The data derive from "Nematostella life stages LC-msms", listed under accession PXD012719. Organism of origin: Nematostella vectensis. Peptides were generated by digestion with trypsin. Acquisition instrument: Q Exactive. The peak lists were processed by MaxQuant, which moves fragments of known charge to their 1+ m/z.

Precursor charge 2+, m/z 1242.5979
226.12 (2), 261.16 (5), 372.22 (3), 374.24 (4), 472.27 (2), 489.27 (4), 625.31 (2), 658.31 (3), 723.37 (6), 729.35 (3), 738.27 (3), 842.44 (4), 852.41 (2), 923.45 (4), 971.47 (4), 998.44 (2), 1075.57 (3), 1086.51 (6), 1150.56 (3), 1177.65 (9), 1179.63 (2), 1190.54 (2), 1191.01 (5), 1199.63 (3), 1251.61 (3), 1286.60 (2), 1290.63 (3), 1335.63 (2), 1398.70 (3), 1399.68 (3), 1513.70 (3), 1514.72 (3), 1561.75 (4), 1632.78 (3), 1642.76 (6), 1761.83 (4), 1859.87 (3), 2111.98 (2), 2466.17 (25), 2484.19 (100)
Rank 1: KGGQTGEALEDFTGGLAESFDLNK (near certain, 99%)
Mods: none | Chemical formula: C107H166N28O40 | Calculated monoisotopic mass: 2483.1816 Da | Precursor mass error: -0.1 ppm | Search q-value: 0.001 | Observed mass: 2483.181 Da | Specificity: one end was not made by the enzyme | Residues the ladder does not order: K1-E7, G14-L16, S19-F20, N23-K24
Annotated peaks: 261.16 = y2; 374.24 = y3; 489.27 = y4; 723.37 = y6; 852.41 = y7; 923.45 = y8; 1150.56 = y11; 1251.61 = y12; 1398.70 = y13; 1513.70 = y14; 1642.76 = y15; 658.31 = b7; 729.35 = b8; 842.44 = b9; 971.47 = b10; 1086.51 = b11; 1561.75 = b16; 1632.78 = b17; 1761.83 = b18; 226.12 = b3-NH3; 2484.19 = prec